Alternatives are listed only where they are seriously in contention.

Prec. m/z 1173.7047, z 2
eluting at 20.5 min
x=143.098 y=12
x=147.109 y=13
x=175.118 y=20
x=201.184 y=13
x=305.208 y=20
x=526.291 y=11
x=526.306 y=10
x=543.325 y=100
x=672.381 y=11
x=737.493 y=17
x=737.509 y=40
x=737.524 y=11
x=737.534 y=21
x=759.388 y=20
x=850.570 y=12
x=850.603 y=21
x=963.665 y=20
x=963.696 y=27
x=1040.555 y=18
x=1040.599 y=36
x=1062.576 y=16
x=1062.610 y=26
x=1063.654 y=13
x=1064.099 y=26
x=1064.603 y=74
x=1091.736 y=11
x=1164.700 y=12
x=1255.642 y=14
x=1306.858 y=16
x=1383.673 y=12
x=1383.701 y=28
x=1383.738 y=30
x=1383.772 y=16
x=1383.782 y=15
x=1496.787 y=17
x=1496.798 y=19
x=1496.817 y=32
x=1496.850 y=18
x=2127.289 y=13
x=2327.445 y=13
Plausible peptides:
1) [iTRAQ8plex]-K[iTRAQ8plex]LIGATNPLASEPGTIR - almost certain, 99%
Modifications: an iTRAQ 8-plex tag on the N-terminus and an iTRAQ 8-plex tag on K1; Molecular formula: C90[13C]14H180N28[15N]2O30; Calculated mass: 2345.3892 Da; Precursor mass error: +2.4 ppm; Bond coverage: 8 of 16; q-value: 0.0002; Measured neutral mass: 2345.395 Da; Order not shown by the fragments: G4-A5, T6-N7, P8-A10, S11-E12, P13-I16
Peak assignments:
175.118 y1
305.208 whole tag
526.306 y5-NH3
543.325 y5
737.509 b1
759.388 y7
850.603 b2
963.696 b3
1040.555 y10
1091.736 b5
1164.700 precursor-H2O(2+)
1255.642 y12
1383.738 y14
1496.798 y15

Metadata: The sample comes from Arachis hypogaea. Sample conditions: run type: fraction series; material: shell; extract: high-pH reversed-phase peptide fraction; itraq channels: mixed treatment conditions. The sample was digested using trypsin. MS/MS acquired on TripleTOF 5600.